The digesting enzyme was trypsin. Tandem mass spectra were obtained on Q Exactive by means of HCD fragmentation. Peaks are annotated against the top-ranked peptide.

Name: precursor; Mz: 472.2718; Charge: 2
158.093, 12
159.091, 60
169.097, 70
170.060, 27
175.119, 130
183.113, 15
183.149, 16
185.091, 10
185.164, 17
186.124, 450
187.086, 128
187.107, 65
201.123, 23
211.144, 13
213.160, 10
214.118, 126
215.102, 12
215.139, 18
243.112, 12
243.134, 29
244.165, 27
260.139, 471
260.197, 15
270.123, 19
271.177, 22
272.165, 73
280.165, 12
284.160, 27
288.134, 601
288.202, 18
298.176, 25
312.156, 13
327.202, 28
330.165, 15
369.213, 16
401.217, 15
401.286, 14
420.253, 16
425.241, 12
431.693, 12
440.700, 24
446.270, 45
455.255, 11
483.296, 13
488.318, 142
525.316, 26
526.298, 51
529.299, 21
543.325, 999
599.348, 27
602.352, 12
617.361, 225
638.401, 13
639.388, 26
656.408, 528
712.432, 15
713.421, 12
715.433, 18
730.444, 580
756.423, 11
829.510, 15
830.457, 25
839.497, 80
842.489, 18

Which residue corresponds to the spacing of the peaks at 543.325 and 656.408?
The spacing comes out at 113.083. That corresponds to leucine or isoleucine (L/I), residue mass 113.084.

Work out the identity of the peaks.
y1 +R at 175.119, y4 +SLA at 446.270, y5 +P at 543.325, y5++ at 272.165, y6 +L at 656.408, y7 +W at 842.489, b2 +TW at 288.134, b3 +L at 401.217, y1-NH3 at 158.093, y5-H2O at 525.316, y5-NH3 at 526.298, y6-H2O at 638.401, y6-NH3 at 639.388, b2-H2O at 270.123, a2 at 260.139, int SL-H2O at 183.113, int LP-CO at 183.149, int PS at 185.091, int SL at 201.123, int LP at 211.144, int LPS-H2O at 280.165, int LPS at 298.176, int PSLA at 369.213, imm W at 159.091

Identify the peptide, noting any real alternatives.
TWLPSLAR [high, 95%]